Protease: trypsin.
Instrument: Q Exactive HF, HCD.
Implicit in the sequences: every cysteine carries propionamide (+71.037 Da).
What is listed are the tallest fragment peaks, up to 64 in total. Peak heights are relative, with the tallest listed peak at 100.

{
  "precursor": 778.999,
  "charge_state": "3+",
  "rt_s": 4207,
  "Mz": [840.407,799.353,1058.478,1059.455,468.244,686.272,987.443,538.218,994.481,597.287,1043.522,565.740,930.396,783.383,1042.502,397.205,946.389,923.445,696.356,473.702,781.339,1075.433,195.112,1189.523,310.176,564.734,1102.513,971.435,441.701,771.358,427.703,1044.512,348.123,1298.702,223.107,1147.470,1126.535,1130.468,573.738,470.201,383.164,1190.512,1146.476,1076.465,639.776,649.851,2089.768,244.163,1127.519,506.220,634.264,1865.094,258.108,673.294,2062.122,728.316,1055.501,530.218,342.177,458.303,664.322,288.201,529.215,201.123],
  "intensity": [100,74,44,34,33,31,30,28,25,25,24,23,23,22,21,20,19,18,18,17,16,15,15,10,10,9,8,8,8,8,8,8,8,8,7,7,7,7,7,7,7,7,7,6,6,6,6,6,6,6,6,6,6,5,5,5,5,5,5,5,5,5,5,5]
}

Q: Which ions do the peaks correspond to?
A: y2 (310.176), int M(ox)EA (348.123), b4 (383.164), y3 (397.205), y4 (468.244), b5 (470.201), b9^2 (473.702), b10-18^2 (529.215), b10^2 (538.218), b11-18^2 (564.734), b11^2 (573.738), y5 (597.287), b7 (686.272), y6 (696.356), a8 (771.358), b8-18 (781.339), y7 (783.383), b8 (799.353), y8 (840.407), y9-64 (923.445), b9 (946.389), y9 (987.443), y10-64 (994.481), y10 (1058.478), b10 (1075.433), b11 (1146.476), b11 iso1 (1147.470), y11 (1189.523)

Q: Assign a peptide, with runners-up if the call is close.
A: ASSHSTDLM(ox)EAMAM(ox)GSVEASYK (98%)

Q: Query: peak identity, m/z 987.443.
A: Assignment for m/z 987.443: y9, i.e. the last 9 residues (MGSVEASYK), charge 1+.

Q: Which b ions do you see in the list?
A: b4, b5, b7, b8, b9, b10 and b11.

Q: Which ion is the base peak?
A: m/z 840.407 represents y8, namely the last 8 residues (GSVEASYK), charge 1+.